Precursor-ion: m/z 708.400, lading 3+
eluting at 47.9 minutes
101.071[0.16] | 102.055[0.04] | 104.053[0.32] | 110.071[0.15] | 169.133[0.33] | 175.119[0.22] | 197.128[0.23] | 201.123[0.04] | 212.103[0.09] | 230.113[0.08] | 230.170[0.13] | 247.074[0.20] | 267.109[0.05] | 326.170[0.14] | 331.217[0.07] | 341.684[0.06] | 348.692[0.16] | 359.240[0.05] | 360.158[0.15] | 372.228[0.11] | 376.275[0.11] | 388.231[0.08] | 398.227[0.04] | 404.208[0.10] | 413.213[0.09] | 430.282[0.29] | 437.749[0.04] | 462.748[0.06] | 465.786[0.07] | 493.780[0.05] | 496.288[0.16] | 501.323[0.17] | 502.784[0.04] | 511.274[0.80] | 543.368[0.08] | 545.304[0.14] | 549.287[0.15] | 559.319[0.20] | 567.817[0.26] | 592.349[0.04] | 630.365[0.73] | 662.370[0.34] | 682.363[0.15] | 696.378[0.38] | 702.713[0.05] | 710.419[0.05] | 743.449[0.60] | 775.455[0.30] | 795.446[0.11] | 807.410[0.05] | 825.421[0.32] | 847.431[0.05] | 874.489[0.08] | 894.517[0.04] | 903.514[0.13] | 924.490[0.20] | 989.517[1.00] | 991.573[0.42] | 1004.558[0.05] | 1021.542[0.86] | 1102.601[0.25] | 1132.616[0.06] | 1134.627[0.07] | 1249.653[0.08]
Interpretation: [TMT6plex]-FGDLLQTQPVIHGLAER [very strong, 99%]
Mods: a TMT 6/10/11-plex tag on the N-terminus
Molecular formula: C93[13C]4H156N25[15N]O27
Calculated monoisotopic mass: 2122.1738 Da
Measured neutral mass: 2122.178 Da
Order taken from the database: F1-D3, G13-E16
Explained peaks: 101.071 = Q immonium, 102.055 = E immonium, 110.071 = H immonium, 175.119 = y1, 230.170 = whole tag, 341.684 = y6 2+, 398.227 = y7 2+, 496.288 = y9 2+, 545.304 = y5, 549.287 = b3, 662.370 = b4, 682.363 = y6, 775.455 = b5, 795.446 = y7, 894.517 = y8, 903.514 = b6, 991.573 = y9, 1004.558 = b7, 1102.601 = y10-NH3, 1132.616 = b8
Looks chimeric with: [TMT6plex]-TVAELMDLPVEHEAALR, charge 3, m/z 708.38; its peaks: 359.240 = y3, 501.323 = b3, 559.319 = y5, 630.365 = b4, 696.378 = y6, 743.449 = b5, 825.421 = y7, 874.489 = b6, 924.490 = y8, 989.517 = b7, 1021.542 = y9, 1134.627 = y10, 1249.653 = y11

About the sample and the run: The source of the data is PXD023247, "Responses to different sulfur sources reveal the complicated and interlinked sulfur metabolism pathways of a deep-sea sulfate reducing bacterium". Organism of origin: Oceanidesulfovibrio marinus. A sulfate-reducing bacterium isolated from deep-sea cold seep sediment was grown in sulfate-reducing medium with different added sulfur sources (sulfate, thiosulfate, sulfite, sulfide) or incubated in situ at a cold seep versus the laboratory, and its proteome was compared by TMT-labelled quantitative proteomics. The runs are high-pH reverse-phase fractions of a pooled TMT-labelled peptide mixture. Sample details: run type: fraction series; strain: CS1; material: cells. The protein sample was treated with trypsin for digestion. Instrument and fragmentation method: Q Exactive Plus, HCD.